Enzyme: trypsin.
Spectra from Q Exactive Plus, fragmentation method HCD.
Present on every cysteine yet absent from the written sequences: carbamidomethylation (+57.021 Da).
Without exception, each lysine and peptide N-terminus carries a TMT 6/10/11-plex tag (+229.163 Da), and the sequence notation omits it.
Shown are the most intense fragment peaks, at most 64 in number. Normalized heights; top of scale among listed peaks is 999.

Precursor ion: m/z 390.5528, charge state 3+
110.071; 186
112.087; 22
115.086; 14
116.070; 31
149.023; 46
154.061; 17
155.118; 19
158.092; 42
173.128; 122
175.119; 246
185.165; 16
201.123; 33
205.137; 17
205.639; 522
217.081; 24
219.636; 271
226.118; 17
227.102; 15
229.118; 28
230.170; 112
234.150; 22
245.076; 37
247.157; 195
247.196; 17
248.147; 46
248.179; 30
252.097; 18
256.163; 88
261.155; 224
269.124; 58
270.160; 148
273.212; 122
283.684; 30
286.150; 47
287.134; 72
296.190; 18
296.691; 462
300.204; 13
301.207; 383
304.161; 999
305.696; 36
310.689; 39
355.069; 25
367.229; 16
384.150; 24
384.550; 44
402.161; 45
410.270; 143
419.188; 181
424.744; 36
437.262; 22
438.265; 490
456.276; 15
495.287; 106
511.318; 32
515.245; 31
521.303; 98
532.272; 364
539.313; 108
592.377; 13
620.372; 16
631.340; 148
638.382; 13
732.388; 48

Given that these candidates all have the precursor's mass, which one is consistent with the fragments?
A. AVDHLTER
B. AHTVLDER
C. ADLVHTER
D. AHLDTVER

The answer is AHTVLDER, option B. b and y ions that find a matching peak: 3 for A, 12 for B, 3 for C and 6 for D.

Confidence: very strong, 99%
Fragment assignments: imm(H) 110.071, imm(R-NH3) 112.087, y1-NH3+ 158.092, internal TV-CO 173.128, y1+ 175.119, internal TV 201.123, internal DE-CO 217.081, b2++ 219.636, internal LD 229.118, tag ion 230.170, internal DE 245.076, b3-H2O++ 261.155, b3++ 270.160, a1+ 273.212, y2-H2O+ 286.150, y2-NH3+ 287.134, b1+ 301.207, y2+ 304.161, b4-H2O++ 310.689, b5-H2O++ 367.229, prec-H2O+++ 384.550, y3-NH3+ 402.161, a2+ 410.270, y3+ 419.188, b6-H2O++ 424.744, b2+ 438.265, a3+ 511.318, y4-NH3+ 515.245, b3-H2O+ 521.303, y4+ 532.272, b3+ 539.313, b4-H2O+ 620.372, y5+ 631.340, b4+ 638.382, y6+ 732.388